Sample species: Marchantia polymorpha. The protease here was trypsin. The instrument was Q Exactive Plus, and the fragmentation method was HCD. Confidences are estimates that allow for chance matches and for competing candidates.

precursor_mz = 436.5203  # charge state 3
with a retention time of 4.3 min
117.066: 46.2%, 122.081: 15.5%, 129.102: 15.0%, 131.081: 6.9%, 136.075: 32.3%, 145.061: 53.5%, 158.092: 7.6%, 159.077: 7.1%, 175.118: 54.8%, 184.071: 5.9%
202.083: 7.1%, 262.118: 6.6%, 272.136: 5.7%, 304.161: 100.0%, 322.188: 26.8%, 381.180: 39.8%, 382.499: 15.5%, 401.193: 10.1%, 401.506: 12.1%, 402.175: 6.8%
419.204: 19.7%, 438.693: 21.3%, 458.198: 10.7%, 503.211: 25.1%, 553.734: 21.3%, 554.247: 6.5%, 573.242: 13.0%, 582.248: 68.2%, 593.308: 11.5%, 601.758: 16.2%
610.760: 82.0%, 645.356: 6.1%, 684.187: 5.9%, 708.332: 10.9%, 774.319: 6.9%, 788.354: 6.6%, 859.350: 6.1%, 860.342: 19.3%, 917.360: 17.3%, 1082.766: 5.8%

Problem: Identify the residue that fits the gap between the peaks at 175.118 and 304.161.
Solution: A gap of 129.043 fits glutamate (E), residue mass 129.043.

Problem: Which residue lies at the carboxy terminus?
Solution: Arginine (R)

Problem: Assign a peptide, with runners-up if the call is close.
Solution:
#1 SGGTEDGERDER (very strong)

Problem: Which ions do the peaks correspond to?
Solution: 117.066 (a2), 131.081 (GT-28 internal), 145.061 (b2), 158.092 (y1-17), 159.077 (GT internal), 175.118 (y1), 184.071 (b3-18), 202.083 (b3), 272.136 (RD internal), 304.161 (y2), 381.180 (y6(2+)), 438.693 (y7(2+)), 458.198 (DGER internal), 503.211 (y8(2+)), 553.734 (y9(2+)), 573.242 (y10-18(2+)), 582.248 (y10(2+)), 601.758 (y11-18(2+)), 610.760 (y11(2+)), 859.350 (y7-17)

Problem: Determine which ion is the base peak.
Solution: What appears at m/z 304.161 is y2, namely the last 2 residues (ER), charge 1+.

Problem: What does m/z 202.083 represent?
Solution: The annotation at m/z 202.083 is b3, which stands for the first 3 residues (SGG), charge 1+.

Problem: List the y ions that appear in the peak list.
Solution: y1, y2, y6, y7, y8, y9, y10 and y11.